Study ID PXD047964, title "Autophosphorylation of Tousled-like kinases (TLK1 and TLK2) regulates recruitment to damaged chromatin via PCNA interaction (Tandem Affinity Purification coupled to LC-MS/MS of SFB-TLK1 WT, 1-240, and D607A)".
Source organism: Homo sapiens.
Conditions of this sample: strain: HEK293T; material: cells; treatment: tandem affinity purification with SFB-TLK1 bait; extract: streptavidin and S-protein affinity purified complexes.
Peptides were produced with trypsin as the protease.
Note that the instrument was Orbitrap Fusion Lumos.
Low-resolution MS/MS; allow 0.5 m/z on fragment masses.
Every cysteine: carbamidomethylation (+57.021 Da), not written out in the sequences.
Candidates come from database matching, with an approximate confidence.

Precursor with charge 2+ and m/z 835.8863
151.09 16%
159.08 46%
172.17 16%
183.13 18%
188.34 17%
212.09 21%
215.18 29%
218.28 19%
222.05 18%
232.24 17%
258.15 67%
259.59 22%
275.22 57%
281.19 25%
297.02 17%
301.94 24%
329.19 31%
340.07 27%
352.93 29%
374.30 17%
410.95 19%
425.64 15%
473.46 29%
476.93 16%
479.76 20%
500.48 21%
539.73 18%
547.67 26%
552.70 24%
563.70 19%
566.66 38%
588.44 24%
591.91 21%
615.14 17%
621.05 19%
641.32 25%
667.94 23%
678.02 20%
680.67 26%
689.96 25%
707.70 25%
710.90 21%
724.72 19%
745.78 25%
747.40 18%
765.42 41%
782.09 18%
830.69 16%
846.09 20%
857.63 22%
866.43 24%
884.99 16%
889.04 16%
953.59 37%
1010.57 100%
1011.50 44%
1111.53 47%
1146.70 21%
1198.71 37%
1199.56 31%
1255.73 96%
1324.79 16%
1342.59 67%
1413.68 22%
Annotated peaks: 1010.57 (y11), 1255.73 (y14), 258.15 (b3), 1342.59 (y15), 275.22 (y3), 1111.53 (y12), 159.08 (b2), 1011.50 (y11 iso1), 765.42 (y8), 953.59 (y10), 1198.71 (y13), 329.19 (b4), 1199.56 (y13 iso1), 473.46 (b6), 707.70 (y16^2), 866.43 (y9), 1413.68 (y16), 218.28 (y2), 747.40 (y8-18), 374.30 (y4)
Shortlist:
1. TGVASGSTGSTGSCSVGAK (99%)
Mods: only the fixed ones | Elemental formula: C64H111N21O29S | Calculated mass: 1669.7577 Da | Matched intensity: 48% | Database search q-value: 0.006 | Protein match: Serine/threonine-protein kinase tousled-like 1 (TLK1, Q9UKI8) | Measured neutral mass: 1669.758 Da | Termini: one end was not made by the enzyme | Order taken from the database: T1-G2, G12-S15, A18-K19